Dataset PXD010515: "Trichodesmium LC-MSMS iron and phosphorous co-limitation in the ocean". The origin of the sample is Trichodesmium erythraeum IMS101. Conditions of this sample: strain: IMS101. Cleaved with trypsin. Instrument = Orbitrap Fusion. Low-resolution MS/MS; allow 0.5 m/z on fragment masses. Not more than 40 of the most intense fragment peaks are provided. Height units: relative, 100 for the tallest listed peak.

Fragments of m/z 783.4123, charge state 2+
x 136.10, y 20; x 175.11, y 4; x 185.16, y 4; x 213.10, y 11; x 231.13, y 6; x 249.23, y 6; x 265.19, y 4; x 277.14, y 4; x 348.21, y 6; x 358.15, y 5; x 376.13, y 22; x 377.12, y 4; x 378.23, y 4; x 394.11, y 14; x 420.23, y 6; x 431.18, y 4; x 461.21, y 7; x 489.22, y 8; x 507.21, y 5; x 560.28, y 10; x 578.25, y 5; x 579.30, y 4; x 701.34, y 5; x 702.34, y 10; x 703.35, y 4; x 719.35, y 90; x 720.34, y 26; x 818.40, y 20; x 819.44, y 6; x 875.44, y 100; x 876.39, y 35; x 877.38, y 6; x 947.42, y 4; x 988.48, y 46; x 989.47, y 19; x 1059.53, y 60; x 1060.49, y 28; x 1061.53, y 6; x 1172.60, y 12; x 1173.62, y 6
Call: ETYIALGVPTTSASR - confident
Mods: none
Elemental formula: C68H112N18O24
Backbone bonds with an ion: 9 of 14
Taxon: Trichodesmium erythraeum
Fragment matches:
875.44 y9
719.35 y7
1059.53 y11
988.48 y10
876.39 y9 isotope
1060.49 y11 isotope
720.34 y7 isotope
376.13 b3-H2O
818.40 y8
136.10 Y immonium
989.47 y10 isotope
394.11 b3
1172.60 y12
213.10 b2-H2O
702.34 y7-NH3
560.28 b5-H2O
489.22 b4-H2O
231.13 b2
1173.62 y12 isotope
420.23 y4
578.25 b5
701.34 y7-H2O
507.21 b4
175.11 y1
703.35 y7-NH3 isotope